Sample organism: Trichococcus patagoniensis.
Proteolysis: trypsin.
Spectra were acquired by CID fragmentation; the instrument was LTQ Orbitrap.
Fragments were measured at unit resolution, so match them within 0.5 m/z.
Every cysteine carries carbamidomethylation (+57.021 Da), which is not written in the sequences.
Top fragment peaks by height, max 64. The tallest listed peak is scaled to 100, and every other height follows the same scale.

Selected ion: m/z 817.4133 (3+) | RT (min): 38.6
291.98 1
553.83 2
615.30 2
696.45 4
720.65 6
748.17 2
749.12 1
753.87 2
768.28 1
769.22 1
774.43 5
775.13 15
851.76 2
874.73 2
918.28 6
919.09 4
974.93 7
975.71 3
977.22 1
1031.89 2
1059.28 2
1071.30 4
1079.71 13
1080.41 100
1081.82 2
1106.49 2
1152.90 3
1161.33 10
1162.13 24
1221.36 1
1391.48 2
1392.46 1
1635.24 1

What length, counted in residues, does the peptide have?
Residues: 21.

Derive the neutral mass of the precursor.
That works out to 2449.218 Da: (m/z − 1.00728) × 3.

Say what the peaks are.
mz,ion
1080.41,y19++
775.13,y20+++
1161.33,y20++
974.93,y17++
918.28,y16++
720.65,y19+++
696.45,y12++
1391.48,y12
1031.89,y18++
615.30,b5
1392.46,y12 isotope
1221.36,y10

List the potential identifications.
KYPIISIEDGLDENDWEGTKK - firm

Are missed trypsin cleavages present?
2, namely after K1 and K20.

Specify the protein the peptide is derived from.
Enolase (eno, A0A2T5IN80), residues 281 to 301.

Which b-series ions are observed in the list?
b5.

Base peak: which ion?
The ion at m/z 1080.41 is y19++, corresponding to the last 19 residues (PIISIEDGLDENDWEGTKK), charge 2+.